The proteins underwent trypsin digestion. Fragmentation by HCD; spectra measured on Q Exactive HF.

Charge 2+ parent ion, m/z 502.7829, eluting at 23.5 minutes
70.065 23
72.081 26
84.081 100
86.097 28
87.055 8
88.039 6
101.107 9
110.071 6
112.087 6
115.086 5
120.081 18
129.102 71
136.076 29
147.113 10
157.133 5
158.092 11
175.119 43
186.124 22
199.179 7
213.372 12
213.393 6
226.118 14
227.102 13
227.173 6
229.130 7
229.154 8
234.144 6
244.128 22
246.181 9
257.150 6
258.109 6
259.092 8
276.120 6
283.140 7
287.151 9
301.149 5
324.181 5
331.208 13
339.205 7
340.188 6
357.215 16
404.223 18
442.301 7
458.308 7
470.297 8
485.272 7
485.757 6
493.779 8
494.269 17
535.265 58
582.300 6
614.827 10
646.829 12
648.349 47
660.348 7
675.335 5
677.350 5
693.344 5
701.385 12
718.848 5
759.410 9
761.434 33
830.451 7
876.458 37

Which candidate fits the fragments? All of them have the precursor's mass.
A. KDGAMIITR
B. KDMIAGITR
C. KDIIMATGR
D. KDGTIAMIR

Final answer: C, KDIIMATGR. Matches among the b and y ions: 6 for A, 5 for B, 10 for C and 6 for D.

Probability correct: 99%
Peak identities:
84.081 imm K-NH3
86.097 imm L/I
88.039 imm D
101.107 a1+
112.087 imm R-NH3
158.092 y1-NH3+
175.119 y1+
199.179 int(II-CO)
226.118 b2-H2O+
227.102 b2-NH3+
227.173 int(II)
244.128 b2+
339.205 b3-H2O+
340.188 b3-NH3+
357.215 b3+
404.223 y4+
442.301 a4+
470.297 b4+
493.779 precursor-H2O++
494.269 precursor-NH3++
535.265 y5+
648.349 y6+
761.434 y7+
830.451 b8+
876.458 y8+